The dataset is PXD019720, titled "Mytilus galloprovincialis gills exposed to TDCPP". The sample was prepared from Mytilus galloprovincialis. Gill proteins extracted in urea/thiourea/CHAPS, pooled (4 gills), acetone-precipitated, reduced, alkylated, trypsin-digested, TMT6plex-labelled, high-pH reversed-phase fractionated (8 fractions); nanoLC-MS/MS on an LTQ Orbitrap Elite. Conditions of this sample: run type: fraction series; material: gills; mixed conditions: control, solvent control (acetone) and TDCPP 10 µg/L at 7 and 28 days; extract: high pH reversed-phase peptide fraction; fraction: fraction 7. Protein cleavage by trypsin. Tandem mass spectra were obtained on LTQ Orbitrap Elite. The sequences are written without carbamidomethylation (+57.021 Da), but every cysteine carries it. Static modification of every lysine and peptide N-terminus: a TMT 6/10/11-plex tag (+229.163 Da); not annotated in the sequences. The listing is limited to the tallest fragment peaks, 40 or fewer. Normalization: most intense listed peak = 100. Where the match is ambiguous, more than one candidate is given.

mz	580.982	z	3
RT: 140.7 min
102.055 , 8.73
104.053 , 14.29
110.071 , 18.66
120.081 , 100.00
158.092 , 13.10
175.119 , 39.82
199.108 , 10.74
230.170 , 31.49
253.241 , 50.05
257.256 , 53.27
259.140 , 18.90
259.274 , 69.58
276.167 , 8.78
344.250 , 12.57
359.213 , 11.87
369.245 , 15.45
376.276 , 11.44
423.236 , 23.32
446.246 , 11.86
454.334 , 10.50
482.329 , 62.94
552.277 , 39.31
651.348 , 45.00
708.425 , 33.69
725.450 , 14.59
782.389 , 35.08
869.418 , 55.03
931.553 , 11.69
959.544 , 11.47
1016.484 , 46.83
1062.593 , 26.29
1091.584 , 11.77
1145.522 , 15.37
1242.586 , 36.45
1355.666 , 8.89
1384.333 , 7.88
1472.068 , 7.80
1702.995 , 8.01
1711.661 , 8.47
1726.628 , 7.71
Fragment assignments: 175.12 -> y1 +R, 276.17 -> y2 +T, 423.24 -> y3 +F, 552.28 -> y4 +E, 651.35 -> y5 +V, 782.39 -> y6 +M, 869.42 -> y7 +S, 1016.48 -> y8 +F, 1145.52 -> y9 +E, 1242.59 -> y10 +P, 1355.67 -> y11 +I, 725.45 -> b4, 959.54 -> b6 +FS, 158.09 -> y1-NH3, 259.14 -> y2-NH3, 482.33 -> b2-NH3, 708.43 -> b4-NH3, 931.55 -> a6, 102.06 -> E immonium, 104.05 -> M immonium, 120.08 -> F immonium, 230.17 -> tag ion
Rank 1: RIPEFSMVEFTR, probability 0.99
Elemental formula: C76[13C]4H126N19[15N]O21S | Theoretical neutral mass: 1739.9232 Da | Cleavages seen: 11 of 11 | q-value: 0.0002 | Protein match: ADP-ribosylation factor-like protein 2-binding protein (MGAL_10B073436, A0A8B6C6D0) | Protein's organism: Mytilus galloprovincialis | Order not fixed by the main ion series: none